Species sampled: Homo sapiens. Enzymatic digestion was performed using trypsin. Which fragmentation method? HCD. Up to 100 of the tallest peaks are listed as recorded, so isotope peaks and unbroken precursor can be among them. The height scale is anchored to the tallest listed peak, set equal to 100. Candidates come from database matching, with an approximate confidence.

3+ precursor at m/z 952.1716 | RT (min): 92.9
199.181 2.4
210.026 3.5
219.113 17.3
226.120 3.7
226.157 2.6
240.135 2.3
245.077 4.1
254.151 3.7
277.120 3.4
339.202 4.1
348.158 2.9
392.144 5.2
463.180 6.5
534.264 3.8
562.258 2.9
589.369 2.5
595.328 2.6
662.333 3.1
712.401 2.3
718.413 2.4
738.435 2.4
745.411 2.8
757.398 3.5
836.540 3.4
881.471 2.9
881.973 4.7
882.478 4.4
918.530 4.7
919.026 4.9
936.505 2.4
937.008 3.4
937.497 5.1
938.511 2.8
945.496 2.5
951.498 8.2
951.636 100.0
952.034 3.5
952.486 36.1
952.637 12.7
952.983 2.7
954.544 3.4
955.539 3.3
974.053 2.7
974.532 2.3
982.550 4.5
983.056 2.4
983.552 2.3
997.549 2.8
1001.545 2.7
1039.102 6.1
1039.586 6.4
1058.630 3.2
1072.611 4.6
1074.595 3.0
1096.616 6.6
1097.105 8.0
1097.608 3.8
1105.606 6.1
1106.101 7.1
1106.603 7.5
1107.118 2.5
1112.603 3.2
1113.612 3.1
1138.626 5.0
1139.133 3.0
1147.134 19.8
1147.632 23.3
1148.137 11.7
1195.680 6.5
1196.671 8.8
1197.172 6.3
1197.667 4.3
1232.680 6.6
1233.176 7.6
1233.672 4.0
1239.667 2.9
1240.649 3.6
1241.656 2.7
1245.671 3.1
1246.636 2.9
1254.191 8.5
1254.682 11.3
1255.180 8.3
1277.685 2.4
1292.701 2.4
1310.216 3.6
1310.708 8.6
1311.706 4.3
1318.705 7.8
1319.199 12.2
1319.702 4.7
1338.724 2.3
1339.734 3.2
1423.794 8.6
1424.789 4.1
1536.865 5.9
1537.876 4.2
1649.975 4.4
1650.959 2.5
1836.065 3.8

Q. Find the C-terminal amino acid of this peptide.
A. Lysine (K)

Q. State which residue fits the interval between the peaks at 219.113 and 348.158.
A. The gap is 129.045, which matches glutamate (E), residue mass 129.043.

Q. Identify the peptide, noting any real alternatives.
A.
  AFEN[+0.9840]VTDLQWLILDHNLLENSKIK [almost certain]

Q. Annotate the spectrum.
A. {"589.37": "y5", "718.41": "y6 +E", "1058.63": "y9 +NLL", "1195.68": "y10 +H", "1310.71": "y11 +D", "1423.79": "y12 +L", "712.40": "y12++", "1536.87": "y13 +I", "1649.98": "y14 +L", "1836.07": "y15 +W", "918.53": "y15++", "982.55": "y16++ +Q", "1039.10": "y17++ +L", "1096.62": "y18++ +D", "1147.13": "y19++ +T", "1196.67": "y20++ +V", "1254.19": "y21++ +N[+0.9840]", "1318.71": "y22++ +E", "219.11": "b2 +AF", "348.16": "b3 +E", "463.18": "b4 +N[+0.9840]", "562.26": "b5 +V", "1292.70": "y11-H2O", "974.05": "y16-NH3++", "1138.63": "y19-NH3++", "1245.67": "y21-NH3++", "245.08": "int. EN[+0.9840]", "277.12": "int. FE", "392.14": "int. FEN[+0.9840]", "919.03": "y15++ M+1", "983.06": "y16++ M+1", "983.55": "y16++ M+2", "1139.13": "y19-NH3++ M+1", "1147.63": "y19++ M+1", "1148.14": "y19++ M+2", "1197.17": "y20++ M+1", "1197.67": "y20++ M+2", "1254.68": "y21++ M+1", "1255.18": "y21++ M+2", "1311.71": "y11 M+1", "1319.20": "y22++ M+1", "1319.70": "y22++ M+2", "1424.79": "y12 M+1", "1537.88": "y13 M+1"}

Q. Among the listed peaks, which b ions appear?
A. b2, b3, b4 and b5.

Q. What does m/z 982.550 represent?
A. m/z 982.550 = y16++; the last 16 residues (QWLILDHNLLENSKIK), charge 2+.